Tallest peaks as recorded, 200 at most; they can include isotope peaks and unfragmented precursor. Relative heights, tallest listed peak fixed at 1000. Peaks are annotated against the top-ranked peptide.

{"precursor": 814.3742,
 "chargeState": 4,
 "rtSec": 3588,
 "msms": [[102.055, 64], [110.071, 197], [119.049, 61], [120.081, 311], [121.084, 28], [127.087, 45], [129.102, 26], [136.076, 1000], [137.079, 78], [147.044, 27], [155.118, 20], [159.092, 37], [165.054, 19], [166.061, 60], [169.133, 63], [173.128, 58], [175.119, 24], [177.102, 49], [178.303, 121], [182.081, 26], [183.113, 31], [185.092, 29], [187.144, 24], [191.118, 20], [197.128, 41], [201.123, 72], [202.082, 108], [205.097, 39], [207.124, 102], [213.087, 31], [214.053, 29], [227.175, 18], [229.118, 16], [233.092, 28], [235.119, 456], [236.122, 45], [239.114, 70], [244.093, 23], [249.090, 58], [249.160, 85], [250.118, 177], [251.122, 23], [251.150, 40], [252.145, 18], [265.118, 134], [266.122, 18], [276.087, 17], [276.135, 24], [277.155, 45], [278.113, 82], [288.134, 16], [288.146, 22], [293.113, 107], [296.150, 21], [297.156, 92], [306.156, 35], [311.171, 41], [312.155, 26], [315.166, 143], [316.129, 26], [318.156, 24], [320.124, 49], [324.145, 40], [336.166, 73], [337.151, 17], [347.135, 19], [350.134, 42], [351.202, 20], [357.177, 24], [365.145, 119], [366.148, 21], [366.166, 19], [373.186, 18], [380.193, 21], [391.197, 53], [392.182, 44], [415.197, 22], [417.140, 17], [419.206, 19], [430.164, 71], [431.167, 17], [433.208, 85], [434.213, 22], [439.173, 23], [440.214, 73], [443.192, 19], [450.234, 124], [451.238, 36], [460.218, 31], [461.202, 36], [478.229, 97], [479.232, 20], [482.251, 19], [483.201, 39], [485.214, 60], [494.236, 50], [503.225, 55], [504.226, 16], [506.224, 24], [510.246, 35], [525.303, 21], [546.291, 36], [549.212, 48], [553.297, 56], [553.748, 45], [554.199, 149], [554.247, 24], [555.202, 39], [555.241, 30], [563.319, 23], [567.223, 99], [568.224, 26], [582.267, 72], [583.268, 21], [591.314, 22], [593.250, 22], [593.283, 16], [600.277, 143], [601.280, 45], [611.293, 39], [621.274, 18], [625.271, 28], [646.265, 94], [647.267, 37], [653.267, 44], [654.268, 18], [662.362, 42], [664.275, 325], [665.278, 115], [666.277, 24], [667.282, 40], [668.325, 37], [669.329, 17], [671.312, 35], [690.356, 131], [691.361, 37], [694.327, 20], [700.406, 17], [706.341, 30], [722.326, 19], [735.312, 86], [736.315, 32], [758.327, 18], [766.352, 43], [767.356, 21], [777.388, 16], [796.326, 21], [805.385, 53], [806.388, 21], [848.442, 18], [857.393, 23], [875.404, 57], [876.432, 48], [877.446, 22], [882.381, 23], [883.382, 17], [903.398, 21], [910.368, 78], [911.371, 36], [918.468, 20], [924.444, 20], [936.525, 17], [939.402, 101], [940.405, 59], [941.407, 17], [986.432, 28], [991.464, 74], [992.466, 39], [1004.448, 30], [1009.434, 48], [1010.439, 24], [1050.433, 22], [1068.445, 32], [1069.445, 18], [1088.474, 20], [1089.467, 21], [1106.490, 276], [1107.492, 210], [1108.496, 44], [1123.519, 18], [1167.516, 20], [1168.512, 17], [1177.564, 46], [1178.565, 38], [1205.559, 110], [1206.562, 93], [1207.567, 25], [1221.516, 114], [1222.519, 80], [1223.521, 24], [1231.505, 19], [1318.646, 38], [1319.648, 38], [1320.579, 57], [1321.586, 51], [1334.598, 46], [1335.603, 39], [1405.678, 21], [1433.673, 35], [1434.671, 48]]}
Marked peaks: 102.055: E immonium, 110.071: H immonium, 120.081: F immonium, 121.084: F immonium 13C, 136.076: Y immonium, 137.079: Y immonium 13C, 159.092: W immonium, 173.128: a2, 182.081: y1, 183.113: b2-18, 201.123: b2, 265.118: y2-64, 266.122: y2-64 13C, 276.135: internal-GFA, 297.156: b3-18, 306.156: internal-APH, 311.171: internal-PVN, 312.155: internal-DPV, 315.166: b3, 318.156: internal-PHT-18, 336.166: internal-PHT, 347.135: internal-SNY-18, 350.134: internal-YEG, 357.177: internal-NEL, 365.145: internal-SNY, 366.148: internal-SNY 13C, 366.166: y3-64, 373.186: internal-GFAP, 380.193: internal-ELH, 391.197: internal-NYL, 392.182: internal-YLD, 417.140: internal-WDD, 430.164: y3, 431.167: y3 13C, 439.173: internal-HWD, 440.214: internal-PVNE, 450.234: a4, 451.238: a4 13C, 460.218: b4-18, 461.202: b4-17, 478.229: b4, 479.232: b4 13C, 483.201: internal-PHTM[+15.9949], 494.236: internal-NELH, 503.225: y4-64, 504.226: y4-64 13C, 506.224: internal-NYLD, 549.212: y4-18, 553.297: internal-PVNEL, 554.199: internal-HWDD, 555.202: internal-HWDD 13C, 563.319: a5, 567.223: y4, 568.224: y4 13C, 591.314: b5, 600.277: y5-64, 601.280: y5-64 13C, 646.265: y5-18, 647.267: y5-18 13C, 664.275: y5, 665.278: y5 13C, 666.277: y5 13C2, 671.312: y6-64, 690.356: internal-PVNELH, 691.361: internal-PVNELH 13C, 706.341: b6, 735.312: y6, 736.315: y6 13C, 875.404: y8-64, 882.381: y7, 883.382: y7 13C, 939.402: y8, 940.405: y8 13C, 941.407: y8 13C2, 1004.448: y9-64, 1050.433: y9-18, 1068.445: y9, 1069.445: y9 13C, 1167.516: y10-64, 1168.512: y10-64 13C, 1231.505: y10
Proposed peptides: {"LSNYLDPVNELHWDDVIYEGFAPHTM[+15.9949]Y": 0.90}
Mods: oxidation on M26 | Calculated mass: 3253.4703 Da | Precursor error: -0.8 ppm | Explained intensity: 50% | Cleavages seen: 14 of 26 | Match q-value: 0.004 | Peptide ends: one end was not made by the enzyme | Stretches of unproven order: L1-S2, P7-I17, T25-M26

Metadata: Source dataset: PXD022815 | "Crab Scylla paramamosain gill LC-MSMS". Species sampled: Scylla paramamosain. The proteins had been digested by trypsin. Recorded with HCD fragmentation (instrument: Orbitrap Fusion Lumos).